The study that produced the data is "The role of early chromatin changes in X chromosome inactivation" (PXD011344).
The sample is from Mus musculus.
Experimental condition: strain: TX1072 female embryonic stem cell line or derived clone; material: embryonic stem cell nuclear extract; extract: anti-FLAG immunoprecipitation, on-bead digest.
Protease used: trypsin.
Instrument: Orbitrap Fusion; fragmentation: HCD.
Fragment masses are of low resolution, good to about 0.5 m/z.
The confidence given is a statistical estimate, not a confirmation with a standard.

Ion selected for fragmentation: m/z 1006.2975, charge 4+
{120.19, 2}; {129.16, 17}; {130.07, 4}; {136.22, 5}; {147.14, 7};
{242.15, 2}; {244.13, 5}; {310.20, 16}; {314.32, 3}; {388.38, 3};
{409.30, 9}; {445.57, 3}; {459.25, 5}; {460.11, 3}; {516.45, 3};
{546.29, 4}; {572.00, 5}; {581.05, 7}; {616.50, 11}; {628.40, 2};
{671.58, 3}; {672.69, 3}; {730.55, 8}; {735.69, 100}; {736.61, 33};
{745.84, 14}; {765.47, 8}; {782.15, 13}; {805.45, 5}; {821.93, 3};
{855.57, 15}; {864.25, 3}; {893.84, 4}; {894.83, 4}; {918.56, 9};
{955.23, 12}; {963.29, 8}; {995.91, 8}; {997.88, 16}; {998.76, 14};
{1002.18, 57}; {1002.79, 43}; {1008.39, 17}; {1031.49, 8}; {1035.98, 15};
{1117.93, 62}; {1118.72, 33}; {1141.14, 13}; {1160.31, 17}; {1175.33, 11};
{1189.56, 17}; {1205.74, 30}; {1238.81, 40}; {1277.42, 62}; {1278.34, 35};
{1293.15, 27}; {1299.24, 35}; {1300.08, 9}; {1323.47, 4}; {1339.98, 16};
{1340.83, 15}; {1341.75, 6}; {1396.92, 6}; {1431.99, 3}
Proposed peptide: KDGSASGTTLLEALDCILPPTRPTDKPLRLPLQDVYK (99%)
Molecular formula: C178H297N47O56S; Theoretical neutral mass: 4021.1558 Da; Mass error: +1.3 ppm; Matched intensity: 60%; Bond coverage: 19 of 36; Residues the ladder does not order: K1-D2, G3-S4, G7-T9, P19-D25, P27-P31, L32-D34
Peak annotations: 147.14: y1, 310.20: y2, 409.30: y3, 765.47: y6, 671.58: y11 2+, 735.69: y12 2+, 1117.93: y19 2+, 745.84: y19 3+, 855.57: y22 3+, 1339.98: y23 2+, 1431.99: y25 2+, 955.23: y25 3+, 997.88: y26 3+, 1035.98: y27 3+, 244.13: b2, 388.38: b4, 459.25: b5, 546.29: b6, 805.45: b9, 918.56: b10, 1031.49: b11, 516.45: b11 2+, 581.05: b12 2+, 616.50: b13 2+, 730.55: b15 2+, 782.15: b16 2+, 1277.42: b25 2+, 1205.74: b34 3+, 1238.81: b35 3+, 129.16: y1-H2O, 1002.18: precursor-H2O 4+, 136.22: imm. Y